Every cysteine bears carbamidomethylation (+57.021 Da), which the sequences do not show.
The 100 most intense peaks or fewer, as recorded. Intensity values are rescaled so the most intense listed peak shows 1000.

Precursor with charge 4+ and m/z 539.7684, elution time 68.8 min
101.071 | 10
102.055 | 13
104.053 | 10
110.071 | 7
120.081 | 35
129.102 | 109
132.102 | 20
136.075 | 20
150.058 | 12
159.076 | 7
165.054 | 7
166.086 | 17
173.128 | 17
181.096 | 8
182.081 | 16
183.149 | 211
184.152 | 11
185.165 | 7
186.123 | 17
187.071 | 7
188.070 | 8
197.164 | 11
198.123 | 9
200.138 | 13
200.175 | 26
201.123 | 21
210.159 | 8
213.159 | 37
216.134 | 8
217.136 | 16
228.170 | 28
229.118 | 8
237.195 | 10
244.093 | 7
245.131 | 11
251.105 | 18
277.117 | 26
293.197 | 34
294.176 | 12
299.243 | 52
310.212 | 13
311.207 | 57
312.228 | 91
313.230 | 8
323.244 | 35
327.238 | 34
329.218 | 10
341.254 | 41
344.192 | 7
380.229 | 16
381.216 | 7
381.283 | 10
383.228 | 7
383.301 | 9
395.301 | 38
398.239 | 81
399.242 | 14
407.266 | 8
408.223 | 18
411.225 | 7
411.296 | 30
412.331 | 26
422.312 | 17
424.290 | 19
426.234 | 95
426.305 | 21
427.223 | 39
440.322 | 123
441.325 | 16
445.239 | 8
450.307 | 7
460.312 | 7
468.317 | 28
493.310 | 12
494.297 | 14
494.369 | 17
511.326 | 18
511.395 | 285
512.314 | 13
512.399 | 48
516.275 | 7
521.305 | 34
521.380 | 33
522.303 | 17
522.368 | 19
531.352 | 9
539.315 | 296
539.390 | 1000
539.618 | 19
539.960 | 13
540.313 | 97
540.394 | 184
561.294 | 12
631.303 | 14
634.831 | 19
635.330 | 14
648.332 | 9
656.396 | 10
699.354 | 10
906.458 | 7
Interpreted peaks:
101.071	Q immonium
102.055	E immonium
104.053	M immonium
120.081	F immonium
132.102	y(1)
186.123	b(2)
344.192	b(4)
445.239	b(5)
460.312	y(4)
516.275	b(6)
531.352	y(5)
561.294	y(10)++
631.303	b(7)
634.831	y(11)++
635.330	y(11)++ isotope
699.354	y(12)++
906.458	y(8)
Top hit: GKSATADQEFSKEDMAKSLL - strong, 90%
Mods: none
Mass error: -1.0 ppm
Share of listed intensity explained: 5%
Cleavages seen: 12 of 19
Source protein: 4'-phosphopantetheine phosphatase (PANK4, Q9NVE7)
Taxon: Homo sapiens
Measured neutral mass: 2155.044 Da

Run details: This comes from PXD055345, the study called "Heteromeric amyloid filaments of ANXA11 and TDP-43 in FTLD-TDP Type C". organism=Homo sapiens. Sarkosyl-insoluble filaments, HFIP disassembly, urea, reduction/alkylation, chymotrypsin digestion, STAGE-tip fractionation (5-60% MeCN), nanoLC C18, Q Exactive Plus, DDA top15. Sample conditions: material: prefrontal cortex, sarkosyl-insoluble filament extract; clinical group: FTLD-TDP type C; extract: sarkosyl-insoluble, chymotrypsin digest; fraction: 2. The proteins had been digested by chymotrypsin. Instrument: Q Exactive Plus (fragmentation by HCD).